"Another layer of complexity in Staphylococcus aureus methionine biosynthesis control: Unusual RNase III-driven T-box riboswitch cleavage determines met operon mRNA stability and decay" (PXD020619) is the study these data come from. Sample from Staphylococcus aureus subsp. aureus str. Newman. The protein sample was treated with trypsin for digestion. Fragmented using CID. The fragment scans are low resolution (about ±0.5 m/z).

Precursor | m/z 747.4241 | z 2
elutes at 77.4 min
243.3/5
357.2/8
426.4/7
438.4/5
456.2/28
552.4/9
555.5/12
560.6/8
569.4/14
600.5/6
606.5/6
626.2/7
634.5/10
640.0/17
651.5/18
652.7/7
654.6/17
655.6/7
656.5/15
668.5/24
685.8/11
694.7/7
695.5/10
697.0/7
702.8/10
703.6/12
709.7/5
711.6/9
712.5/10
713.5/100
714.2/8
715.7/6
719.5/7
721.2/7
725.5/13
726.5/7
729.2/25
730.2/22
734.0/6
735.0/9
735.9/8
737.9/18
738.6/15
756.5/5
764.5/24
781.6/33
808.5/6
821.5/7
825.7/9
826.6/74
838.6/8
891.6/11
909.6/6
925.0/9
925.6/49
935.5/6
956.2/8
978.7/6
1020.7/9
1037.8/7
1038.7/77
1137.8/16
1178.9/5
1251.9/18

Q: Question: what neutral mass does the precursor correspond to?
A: Mass (neutral) 1492.834 Da, computed as (m/z − 1.00728) × 2.

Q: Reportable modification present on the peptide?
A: Yes. To report: a heavy SILAC label on K14.

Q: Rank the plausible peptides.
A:
- NQNVLVLGTEGTIK[Label:13C(6)15N(2)] - 0.99

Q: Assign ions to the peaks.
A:
b2	243.3
y4	426.4
b4-H2O	438.4
b4	456.2
b5-NH3	552.4
y5	555.5
y11-H2O^2	560.6
b5	569.4
b6-NH3	651.5
y6	656.5
b6	668.5
y7-H2O	695.5
y7	713.5
prec-H2O^2	738.6
b7-NH3	764.5
b7	781.6
y8-H2O	808.5
b8-NH3	821.5
y8	826.6
b8	838.6
y9	925.6
y10	1038.7
y11	1137.8
y12	1251.9

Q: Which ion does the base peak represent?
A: The annotation at m/z 713.5 is y7, which stands for the last 7 residues (GTEGTIK), charge 1+.

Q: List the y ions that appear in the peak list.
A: y4, y5, y6, y7, y8, y9, y10, y11 and y12.

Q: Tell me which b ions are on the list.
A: b2, b4, b5, b6, b7 and b8.